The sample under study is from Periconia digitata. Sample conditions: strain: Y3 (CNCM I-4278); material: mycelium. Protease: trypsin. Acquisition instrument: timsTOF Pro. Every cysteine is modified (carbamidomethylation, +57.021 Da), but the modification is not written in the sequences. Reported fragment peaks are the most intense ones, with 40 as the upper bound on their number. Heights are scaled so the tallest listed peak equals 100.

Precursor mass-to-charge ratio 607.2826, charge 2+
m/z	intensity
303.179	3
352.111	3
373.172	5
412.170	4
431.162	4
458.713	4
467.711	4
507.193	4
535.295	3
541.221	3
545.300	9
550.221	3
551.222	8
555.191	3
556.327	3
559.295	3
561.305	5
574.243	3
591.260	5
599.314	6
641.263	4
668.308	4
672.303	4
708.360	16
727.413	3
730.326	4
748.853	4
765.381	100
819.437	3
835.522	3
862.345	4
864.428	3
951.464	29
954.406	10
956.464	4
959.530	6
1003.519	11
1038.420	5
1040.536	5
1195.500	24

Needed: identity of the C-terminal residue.
That is arginine (R).

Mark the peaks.
- y2, 303.179
- y4, 545.300
- y5, 708.360
- y6, 765.381
- y7, 951.464
- b3-H2O, 431.162

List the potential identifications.
DFWGYEIQR - very high, 99%

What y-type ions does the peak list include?
y2, y4, y5, y6 and y7.

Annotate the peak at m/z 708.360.
The ion at m/z 708.360 is y5, corresponding to the last 5 residues (YEIQR), charge 1+.

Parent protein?
GH16 domain-containing protein (PDIGIT_LOCUS10897, A0A9W4UMK5), residues 132 to 140.

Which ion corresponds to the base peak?
The ion y6 gives the peak at m/z 765.381; it corresponds to the last 6 residues (GYEIQR), charge 1+.